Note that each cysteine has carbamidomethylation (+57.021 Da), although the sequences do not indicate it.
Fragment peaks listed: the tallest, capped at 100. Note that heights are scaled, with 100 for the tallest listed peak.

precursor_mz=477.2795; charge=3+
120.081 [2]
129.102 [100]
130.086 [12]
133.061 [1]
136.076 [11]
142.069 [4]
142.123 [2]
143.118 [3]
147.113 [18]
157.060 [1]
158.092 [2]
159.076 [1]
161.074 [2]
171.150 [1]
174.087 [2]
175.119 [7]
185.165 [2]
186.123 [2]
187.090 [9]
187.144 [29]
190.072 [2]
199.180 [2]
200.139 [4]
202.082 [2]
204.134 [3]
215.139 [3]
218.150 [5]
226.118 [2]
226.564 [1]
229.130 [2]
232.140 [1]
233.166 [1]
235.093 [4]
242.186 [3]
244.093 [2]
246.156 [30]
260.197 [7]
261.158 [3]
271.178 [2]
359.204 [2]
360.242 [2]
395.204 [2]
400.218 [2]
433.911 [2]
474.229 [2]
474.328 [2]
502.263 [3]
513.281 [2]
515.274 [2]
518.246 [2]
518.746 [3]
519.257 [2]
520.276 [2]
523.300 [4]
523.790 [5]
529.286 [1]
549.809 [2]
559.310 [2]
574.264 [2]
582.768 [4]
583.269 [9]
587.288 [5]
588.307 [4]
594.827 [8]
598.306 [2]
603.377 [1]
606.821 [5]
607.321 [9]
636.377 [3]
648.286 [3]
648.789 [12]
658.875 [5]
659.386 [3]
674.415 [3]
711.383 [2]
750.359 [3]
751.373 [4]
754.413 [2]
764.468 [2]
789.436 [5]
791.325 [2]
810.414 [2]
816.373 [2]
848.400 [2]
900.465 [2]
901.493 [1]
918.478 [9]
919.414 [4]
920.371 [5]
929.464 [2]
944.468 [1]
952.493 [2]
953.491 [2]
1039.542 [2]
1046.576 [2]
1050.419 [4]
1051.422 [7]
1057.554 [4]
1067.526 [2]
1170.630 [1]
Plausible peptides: {"LKAAKEDAETIIK": "99%"}
Monoisotopic mass: 1428.8188 Da; Explained intensity: 47%; Backbone bonds with an ion: 12 of 12; Source protein: Ribonuclease Y (rny, H9UDW2); Position in protein: 37-49; Species: Fervidobacterium pennivorans; Observed mass: 1428.817 Da
Ion assignments: y1-H2O = 129.102, y1-NH3 = 130.086, y1 = 147.113, y3^2 = 187.144, b2 = 242.186, y2 = 260.197, int. KAA = 271.178, int. AAKE = 400.218, y4 = 474.328, y9-NH3^2 = 515.274, b10-H2O^2 = 520.276, y9^2 = 523.790, b10^2 = 529.286, y10^2 = 559.310, y11^2 = 594.827, y5 = 603.377, y12^2 = 658.875, y6 = 674.415, y7 = 789.436, y8-H2O = 900.465, y8 = 918.478, b10-H2O = 1039.542, y9 = 1046.576, b10 = 1057.554, b11 = 1170.630

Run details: Sample organism: Fervidobacterium pennivorans DSM 9078. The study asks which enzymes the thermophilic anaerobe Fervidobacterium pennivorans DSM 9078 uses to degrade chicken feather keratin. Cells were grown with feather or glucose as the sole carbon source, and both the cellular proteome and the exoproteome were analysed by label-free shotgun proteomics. Sample details: strain: DSM 9078; genome: CP003260. The digesting enzyme was trypsin. Note that the instrument was Orbitrap Exploris 480.